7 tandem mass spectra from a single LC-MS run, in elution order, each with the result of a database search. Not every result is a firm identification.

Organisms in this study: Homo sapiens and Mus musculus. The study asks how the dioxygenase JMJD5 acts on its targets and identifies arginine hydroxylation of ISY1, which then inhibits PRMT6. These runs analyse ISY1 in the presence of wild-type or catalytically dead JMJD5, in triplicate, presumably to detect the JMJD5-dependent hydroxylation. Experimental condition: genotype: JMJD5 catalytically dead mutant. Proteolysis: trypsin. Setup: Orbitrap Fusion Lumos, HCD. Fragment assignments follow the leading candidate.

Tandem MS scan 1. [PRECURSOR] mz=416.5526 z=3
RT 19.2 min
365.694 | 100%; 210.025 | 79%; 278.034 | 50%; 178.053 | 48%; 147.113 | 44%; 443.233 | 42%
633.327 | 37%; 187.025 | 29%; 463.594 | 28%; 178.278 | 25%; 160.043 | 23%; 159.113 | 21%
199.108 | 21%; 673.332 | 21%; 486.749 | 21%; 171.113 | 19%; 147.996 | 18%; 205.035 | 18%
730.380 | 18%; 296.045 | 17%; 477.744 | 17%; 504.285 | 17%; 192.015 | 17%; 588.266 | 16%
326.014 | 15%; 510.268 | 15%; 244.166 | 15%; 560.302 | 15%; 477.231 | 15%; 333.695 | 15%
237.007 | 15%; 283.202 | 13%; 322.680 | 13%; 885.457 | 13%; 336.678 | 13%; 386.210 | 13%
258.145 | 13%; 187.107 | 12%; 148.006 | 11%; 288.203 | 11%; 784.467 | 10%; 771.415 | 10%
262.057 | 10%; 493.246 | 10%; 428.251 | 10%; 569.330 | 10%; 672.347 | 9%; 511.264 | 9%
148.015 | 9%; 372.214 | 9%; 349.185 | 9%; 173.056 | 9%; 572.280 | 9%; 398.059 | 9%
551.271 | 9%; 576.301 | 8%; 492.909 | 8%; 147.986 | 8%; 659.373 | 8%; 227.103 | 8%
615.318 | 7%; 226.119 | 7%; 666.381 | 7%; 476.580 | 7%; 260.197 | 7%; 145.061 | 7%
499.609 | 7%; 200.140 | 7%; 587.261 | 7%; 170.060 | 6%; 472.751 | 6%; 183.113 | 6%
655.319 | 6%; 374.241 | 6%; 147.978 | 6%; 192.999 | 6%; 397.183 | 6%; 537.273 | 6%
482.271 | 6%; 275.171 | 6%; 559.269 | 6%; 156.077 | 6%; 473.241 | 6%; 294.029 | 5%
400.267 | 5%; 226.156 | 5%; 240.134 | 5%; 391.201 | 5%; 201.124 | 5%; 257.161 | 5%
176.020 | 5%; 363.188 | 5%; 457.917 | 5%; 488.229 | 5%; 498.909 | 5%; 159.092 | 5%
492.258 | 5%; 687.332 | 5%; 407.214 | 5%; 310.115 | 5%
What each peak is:
y1 +K: 147.113
y3 +SE: 363.188
y4 +N: 477.231
y5 +V: 576.301
b5: 672.347
b5++: 336.678
b6 +V: 771.415
b6++: 386.210
b7 +N: 885.457
b7++: 443.233
b8++ +S: 486.749
b9++ +E: 551.271
y2-H2O: 258.145
y5-NH3: 559.269
b4-NH3: 492.258
b5-NH3: 655.319
b8-H2O++: 477.744
Proposed peptides:
#1 QE[Dehydrated]RLYVNSEK (low, 60%)
Measured neutral mass: 1246.636 Da

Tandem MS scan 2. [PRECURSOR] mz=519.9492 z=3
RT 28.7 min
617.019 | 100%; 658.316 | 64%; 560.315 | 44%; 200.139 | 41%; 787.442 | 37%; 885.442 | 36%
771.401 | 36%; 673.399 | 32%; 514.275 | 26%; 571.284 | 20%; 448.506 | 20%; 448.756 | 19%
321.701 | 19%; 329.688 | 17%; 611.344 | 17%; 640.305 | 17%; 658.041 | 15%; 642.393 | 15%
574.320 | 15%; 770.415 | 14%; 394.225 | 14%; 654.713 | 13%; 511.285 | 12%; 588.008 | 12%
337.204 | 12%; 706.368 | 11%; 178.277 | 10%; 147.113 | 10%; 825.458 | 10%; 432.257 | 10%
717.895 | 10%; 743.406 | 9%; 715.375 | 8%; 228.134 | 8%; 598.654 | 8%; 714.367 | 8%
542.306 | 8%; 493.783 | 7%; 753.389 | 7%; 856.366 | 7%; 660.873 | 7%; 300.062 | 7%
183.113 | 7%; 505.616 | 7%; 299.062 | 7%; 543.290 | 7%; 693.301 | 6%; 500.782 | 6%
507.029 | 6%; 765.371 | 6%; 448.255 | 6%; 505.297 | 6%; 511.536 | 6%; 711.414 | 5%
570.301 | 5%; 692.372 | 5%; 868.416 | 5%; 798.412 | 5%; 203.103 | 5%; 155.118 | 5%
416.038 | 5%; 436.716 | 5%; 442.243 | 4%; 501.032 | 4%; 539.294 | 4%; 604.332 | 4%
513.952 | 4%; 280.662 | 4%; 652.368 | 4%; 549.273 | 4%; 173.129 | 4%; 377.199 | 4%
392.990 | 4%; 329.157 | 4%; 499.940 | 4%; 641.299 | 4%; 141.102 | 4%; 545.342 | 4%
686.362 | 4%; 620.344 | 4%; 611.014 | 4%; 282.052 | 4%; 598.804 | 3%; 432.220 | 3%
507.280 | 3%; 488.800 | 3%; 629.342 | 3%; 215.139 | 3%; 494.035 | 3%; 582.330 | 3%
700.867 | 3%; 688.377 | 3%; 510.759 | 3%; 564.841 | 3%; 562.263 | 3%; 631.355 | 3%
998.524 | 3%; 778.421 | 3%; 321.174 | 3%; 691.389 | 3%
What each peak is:
y1 +K: 147.113
y3 +RE: 432.257
y4 +Q: 560.315
y4++: 280.662
y5 +I: 673.399
y5++: 337.204
y6 +N: 787.442
y6++: 394.225
b2 +[Carbamyl]-ER: 329.157
b3 +L: 442.243
b4 +E: 571.284
b5 +S: 658.316
b6 +L: 771.401
b7 +N: 885.442
b8 +I: 998.524
b11++ +QRE: 706.368
y4-H2O: 542.306
y4-NH3: 543.290
y6-NH3: 770.415
b5-H2O: 640.305
b6-H2O: 753.389
b6-H2O++: 377.199
b7-NH3: 868.416
a6: 743.406
precursor-H2O+++: 513.952
precursor-NH3+++: 514.275
internal-LN-CO: 200.139
internal-LN: 228.134
Proposed peptides:
#1 [Carbamyl]-ERLESLNIQREK (low, 60%)
Measured neutral mass: 1556.826 Da

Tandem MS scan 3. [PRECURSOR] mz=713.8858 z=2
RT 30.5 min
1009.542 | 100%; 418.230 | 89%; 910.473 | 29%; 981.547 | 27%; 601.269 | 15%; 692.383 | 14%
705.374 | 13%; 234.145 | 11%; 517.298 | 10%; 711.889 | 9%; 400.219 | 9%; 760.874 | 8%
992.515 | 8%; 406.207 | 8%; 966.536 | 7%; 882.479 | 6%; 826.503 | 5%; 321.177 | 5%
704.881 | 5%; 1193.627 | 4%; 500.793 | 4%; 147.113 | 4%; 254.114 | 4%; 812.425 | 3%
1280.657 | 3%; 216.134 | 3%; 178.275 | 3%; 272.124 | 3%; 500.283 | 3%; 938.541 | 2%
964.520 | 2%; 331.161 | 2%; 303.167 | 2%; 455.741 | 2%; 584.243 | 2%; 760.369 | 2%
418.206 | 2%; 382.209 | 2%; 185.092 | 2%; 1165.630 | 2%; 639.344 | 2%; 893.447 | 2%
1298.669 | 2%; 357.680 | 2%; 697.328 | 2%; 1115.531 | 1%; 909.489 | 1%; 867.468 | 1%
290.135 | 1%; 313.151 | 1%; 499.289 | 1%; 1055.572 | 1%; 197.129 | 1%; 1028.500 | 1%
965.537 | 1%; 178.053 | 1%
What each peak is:
y1 +K: 147.113
y2 +S: 234.145
y3 +S: 321.177
y4 +P: 418.230
y5 +V: 517.298
y8 +LPV: 826.503
y10 +ND: 1055.572
b5: 601.269
b6++ +L: 357.680
b7++ +P: 406.207
b8 +V: 910.473
b8++: 455.741
b9 +V: 1009.542
b11 +PS: 1193.627
b12 +S: 1280.657
y2-H2O: 216.134
y3-H2O: 303.167
y4-H2O: 400.219
y5-H2O: 499.289
b5-NH3: 584.243
b6-NH3: 697.328
b8-NH3: 893.447
b9-NH3: 992.515
a8: 882.479
a9: 981.547
a11: 1165.630
precursor-H2O++: 704.881
precursor-NH3++: 705.374
internal-PS: 185.092
internal-PV: 197.129
internal-PSS-H2O: 254.114
internal-PSS: 272.124
Proposed peptides:
#1 [Carbamyl]-ATRNDLPVVPSSK (medium, 75%)
Measured neutral mass: 1425.757 Da

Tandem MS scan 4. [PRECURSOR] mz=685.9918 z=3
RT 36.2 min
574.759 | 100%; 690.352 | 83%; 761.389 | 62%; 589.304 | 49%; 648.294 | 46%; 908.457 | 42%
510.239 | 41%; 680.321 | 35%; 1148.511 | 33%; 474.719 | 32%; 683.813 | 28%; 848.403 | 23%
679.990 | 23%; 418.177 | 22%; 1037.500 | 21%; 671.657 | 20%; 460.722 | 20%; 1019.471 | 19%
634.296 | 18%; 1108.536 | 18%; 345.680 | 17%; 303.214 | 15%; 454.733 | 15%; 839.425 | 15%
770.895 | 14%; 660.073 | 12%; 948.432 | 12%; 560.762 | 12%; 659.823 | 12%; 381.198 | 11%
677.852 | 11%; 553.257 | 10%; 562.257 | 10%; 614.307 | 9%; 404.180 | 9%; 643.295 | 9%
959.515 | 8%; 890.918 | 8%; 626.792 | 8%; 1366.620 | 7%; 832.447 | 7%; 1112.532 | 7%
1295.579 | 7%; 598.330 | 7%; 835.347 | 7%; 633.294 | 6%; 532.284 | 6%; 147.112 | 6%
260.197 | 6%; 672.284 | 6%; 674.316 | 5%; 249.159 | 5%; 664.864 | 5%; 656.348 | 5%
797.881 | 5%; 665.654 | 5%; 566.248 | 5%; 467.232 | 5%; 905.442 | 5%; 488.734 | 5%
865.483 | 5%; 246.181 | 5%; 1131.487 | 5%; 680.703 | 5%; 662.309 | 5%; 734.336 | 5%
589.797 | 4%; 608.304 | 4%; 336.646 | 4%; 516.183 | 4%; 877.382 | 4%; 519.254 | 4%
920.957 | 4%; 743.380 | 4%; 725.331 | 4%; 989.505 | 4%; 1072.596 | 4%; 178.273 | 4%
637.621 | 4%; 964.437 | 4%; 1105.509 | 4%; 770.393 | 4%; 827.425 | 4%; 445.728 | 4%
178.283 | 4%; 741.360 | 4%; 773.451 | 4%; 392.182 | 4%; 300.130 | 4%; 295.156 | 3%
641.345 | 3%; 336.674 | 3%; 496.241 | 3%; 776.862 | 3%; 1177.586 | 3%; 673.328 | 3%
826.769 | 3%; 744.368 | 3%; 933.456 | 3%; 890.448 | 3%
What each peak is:
y1 +K: 147.112
y2 +R: 303.214
y4 +ND: 532.284
y5 +G: 589.304
y5++: 295.156
y6 +T: 690.352
y6++: 345.680
y7 +A: 761.389
y7++: 381.198
y8 +F: 908.457
y8++: 454.733
y9 +E: 1037.500
y9++: 519.254
y10 +A: 1108.536
y13++ +RYL: 770.895
y14++ +H: 839.425
y15++ +Y: 920.957
y15+++: 614.307
b4: 516.183
b5 +R: 672.284
b5++: 336.646
b6 +Y: 835.347
b6++: 418.177
b7 +L: 948.432
b7++: 474.719
b8 +A: 1019.471
b8++: 510.239
b9 +E: 1148.511
b9++: 574.759
b10 +F: 1295.579
b10++: 648.294
b11 +A: 1366.620
b11++: 683.813
b12++ +T: 734.336
b15++ +GND: 877.382
y6-NH3: 673.328
y6-H2O++: 336.674
y7-H2O: 743.380
y7-NH3: 744.368
y8-H2O: 890.448
y8-H2O++: 445.728
b9-NH3: 1131.487
b9-NH3++: 566.248
b12-H2O++: 725.331
precursor-H2O+++: 679.990
precursor-NH3+++: 680.321
Proposed peptides:
#1 [Carbamyl]-GDYHRYLAEFATGNDRK (fairly high, 90%)
Bonds covered: 14 of 16 | Measured neutral mass: 2054.954 Da

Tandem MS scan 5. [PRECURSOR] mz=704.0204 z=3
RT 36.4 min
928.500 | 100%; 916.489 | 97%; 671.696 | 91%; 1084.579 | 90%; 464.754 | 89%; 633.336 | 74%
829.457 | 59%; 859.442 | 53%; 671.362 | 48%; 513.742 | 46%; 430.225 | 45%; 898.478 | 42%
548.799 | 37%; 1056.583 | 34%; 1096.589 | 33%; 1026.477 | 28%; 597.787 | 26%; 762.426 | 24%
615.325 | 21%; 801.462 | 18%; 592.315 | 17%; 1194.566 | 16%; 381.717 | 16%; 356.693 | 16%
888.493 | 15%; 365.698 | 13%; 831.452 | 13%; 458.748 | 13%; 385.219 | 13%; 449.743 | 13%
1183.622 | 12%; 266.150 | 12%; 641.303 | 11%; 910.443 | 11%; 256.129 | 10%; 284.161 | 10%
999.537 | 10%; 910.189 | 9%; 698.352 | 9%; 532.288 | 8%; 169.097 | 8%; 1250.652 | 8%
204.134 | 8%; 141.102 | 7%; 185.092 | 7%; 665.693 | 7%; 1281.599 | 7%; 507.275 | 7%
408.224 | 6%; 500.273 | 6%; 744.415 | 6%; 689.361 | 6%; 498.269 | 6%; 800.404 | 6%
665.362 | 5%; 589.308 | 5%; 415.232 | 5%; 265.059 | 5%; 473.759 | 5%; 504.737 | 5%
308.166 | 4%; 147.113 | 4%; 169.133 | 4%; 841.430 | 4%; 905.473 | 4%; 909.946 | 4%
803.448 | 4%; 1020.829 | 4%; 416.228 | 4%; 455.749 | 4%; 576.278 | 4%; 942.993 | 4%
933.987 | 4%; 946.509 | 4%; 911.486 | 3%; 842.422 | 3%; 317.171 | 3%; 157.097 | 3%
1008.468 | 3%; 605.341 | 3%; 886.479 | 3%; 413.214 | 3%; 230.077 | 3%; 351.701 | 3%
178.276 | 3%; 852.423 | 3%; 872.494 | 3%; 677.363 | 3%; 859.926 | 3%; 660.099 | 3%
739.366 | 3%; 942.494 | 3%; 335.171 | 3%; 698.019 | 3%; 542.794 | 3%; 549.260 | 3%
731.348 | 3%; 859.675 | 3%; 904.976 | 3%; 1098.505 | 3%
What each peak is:
y1 +K: 147.113
y2 +G: 204.134
y4 +GF: 408.224
y7 +PTR: 762.426
y7++: 381.717
y9 +PS[Phospho]: 1026.477
y9++: 513.742
y10++ +A: 549.260
y11 +P: 1194.566
y11++: 597.787
y12 +S: 1281.599
y12++: 641.303
y14++ +PV: 739.366
b3 +RID: 385.219
b4 +F: 532.288
b5 +T: 633.336
b5++: 317.171
b6++ +P: 365.698
b7 +V: 829.457
b7++: 415.232
b8 +S: 916.489
b8++: 458.748
b9++ +P: 507.275
b10 +A: 1084.579
b10++: 542.794
y7-H2O: 744.415
y8-H3PO4: 831.452
y8-H3PO4++: 416.228
y9-H3PO4: 928.500
y9-H2O: 1008.468
y9-H3PO4++: 464.754
y9-H2O++: 504.737
y10-H3PO4: 999.537
y10-H3PO4++: 500.273
y11-H3PO4: 1096.589
y11-H3PO4++: 548.799
y12-H3PO4: 1183.622
y12-H3PO4++: 592.315
b5-H2O: 615.325
b5-H2O++: 308.166
b6-H2O++: 356.693
b8-H2O: 898.478
b8-H2O++: 449.743
b9-H2O++: 498.269
b12-H3PO4: 1250.652
b17-H3PO4++: 904.976
a5: 605.341
a7: 801.462
a8: 888.493
a10: 1056.583
precursor-H3PO4+++: 671.362
precursor-H2O+++: 698.019
precursor-NH3+++: 698.352
internal-PA-CO: 141.102
internal-SP-CO: 157.097
internal-PA: 169.097
internal-SP: 185.092
internal-SPA: 256.129
internal-PS[Phospho]: 265.059
internal-PAP: 266.150
internal-PVS: 284.161
precursor-H3PO4+++ 13C: 671.696
b17-H3PO4++ 13C: 905.473
Proposed peptides:
#1 RIDFTPVSPAPS[Phospho]PTRGFGK (high, 99%)
Bonds covered: 12 of 18 | Measured neutral mass: 2109.039 Da

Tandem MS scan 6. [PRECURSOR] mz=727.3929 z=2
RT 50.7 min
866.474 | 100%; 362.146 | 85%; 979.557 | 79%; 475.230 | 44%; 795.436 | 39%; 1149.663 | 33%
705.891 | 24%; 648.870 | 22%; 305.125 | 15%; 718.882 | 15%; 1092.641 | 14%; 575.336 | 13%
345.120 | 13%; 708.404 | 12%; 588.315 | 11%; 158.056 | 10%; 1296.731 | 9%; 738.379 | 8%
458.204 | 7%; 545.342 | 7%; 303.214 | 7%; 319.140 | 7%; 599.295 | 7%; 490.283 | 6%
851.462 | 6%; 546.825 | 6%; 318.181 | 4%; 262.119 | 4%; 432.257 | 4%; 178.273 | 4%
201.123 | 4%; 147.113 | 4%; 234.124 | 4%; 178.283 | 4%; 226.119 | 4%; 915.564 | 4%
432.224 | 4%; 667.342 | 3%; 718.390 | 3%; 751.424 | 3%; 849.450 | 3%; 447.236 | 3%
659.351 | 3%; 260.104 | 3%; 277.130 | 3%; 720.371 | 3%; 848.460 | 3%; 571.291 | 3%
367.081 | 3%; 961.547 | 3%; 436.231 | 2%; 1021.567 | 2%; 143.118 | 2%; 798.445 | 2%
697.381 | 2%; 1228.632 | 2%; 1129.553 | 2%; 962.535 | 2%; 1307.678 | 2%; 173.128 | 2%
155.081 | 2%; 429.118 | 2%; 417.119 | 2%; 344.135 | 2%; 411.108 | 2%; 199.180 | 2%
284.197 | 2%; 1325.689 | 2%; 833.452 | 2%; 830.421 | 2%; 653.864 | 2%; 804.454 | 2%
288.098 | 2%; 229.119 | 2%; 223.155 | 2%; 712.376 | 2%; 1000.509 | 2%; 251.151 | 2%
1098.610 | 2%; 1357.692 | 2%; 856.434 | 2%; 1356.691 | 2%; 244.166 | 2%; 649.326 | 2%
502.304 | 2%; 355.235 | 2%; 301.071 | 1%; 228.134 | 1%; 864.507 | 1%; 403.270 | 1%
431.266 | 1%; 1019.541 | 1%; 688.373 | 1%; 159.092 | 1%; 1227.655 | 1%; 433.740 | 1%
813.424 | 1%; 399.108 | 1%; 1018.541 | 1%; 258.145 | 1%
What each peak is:
y1 +K: 147.113
y2 +R: 303.214
y3 +E: 432.257
y4 +L: 545.342
y5 +Y: 708.404
y6 +S: 795.436
y7 +A: 866.474
y7++: 433.740
y8 +I: 979.557
y8++: 490.283
y9 +L: 1092.641
y9++: 546.825
y10 +G: 1149.663
y10++: 575.336
y11 +F: 1296.731
y11++: 648.870
b1 +[Carbamyl]-N: 158.056
b2 +F: 305.125
b3 +G: 362.146
b4 +L: 475.230
b5 +I: 588.315
b6 +A: 659.351
b11: 1307.678
y7-H2O: 848.460
y7-NH3: 849.450
y8-H2O: 961.547
y8-NH3: 962.535
b2-NH3: 288.098
b3-H2O: 344.135
b3-NH3: 345.120
b4-NH3: 458.204
b5-NH3: 571.291
a2: 277.130
a4: 447.236
precursor-H2O++: 718.390
precursor-NH3++: 718.882
internal-GLI: 284.197
internal-FGL: 318.181
internal-GLIA: 355.235
internal-FGLI: 431.266
Proposed peptides:
#1 [Carbamyl]-NFGLIASYLERK (medium, 80%)
Measured neutral mass: 1452.771 Da

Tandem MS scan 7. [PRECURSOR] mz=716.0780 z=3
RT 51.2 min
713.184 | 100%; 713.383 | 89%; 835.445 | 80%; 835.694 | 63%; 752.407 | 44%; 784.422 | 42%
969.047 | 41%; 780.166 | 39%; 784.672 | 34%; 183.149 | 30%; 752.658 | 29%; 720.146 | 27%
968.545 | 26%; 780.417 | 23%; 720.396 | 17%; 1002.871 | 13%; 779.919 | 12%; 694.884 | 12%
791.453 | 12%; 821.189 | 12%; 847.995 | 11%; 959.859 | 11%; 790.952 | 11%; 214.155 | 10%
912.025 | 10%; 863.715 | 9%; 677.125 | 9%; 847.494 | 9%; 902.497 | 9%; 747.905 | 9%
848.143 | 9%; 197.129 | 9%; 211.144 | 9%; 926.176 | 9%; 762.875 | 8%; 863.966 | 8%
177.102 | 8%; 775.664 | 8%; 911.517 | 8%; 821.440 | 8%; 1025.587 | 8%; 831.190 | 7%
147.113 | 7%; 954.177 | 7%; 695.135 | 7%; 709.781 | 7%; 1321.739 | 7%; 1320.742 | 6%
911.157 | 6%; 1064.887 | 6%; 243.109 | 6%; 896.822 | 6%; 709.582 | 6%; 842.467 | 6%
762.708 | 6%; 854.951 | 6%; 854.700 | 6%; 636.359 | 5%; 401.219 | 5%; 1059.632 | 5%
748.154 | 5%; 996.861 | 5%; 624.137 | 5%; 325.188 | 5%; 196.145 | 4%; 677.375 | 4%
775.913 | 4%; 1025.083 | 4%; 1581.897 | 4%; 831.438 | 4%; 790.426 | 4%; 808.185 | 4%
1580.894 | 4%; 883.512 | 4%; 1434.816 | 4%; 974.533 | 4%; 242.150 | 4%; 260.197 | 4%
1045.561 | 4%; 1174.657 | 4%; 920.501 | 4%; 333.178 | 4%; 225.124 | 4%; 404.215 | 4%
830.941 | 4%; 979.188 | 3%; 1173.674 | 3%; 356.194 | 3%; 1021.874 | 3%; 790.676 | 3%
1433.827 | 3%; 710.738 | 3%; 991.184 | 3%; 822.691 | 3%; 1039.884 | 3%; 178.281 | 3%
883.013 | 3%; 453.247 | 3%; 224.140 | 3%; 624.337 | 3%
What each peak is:
y1 +K: 147.113
y2 +L: 260.197
y9: 1059.632
y10 +N: 1173.674
y11 +F: 1320.742
y12 +I: 1433.827
y13 +F: 1580.894
y13++: 790.952
y14++ +I: 847.494
y15++ +A: 883.013
y16++ +G: 911.517
y17++ +N: 968.545
y18++ +I: 1025.083
b2 +PI: 211.144
b3 +N: 325.188
b5 +GA: 453.247
a2: 183.149
y13++ 13C: 791.453
y14++ 13C: 847.995
y15++ 13C: 883.512
y16++ 13C: 912.025
y17++ 13C: 969.047
y18++ 13C: 1025.587
y11 13C: 1321.739
y13 13C: 1581.897
Proposed peptides:
#1 PINGAIFIFNPRTGQLFLK (fairly high, 90%)
Bonds covered: 12 of 18 | Measured neutral mass: 2145.212 Da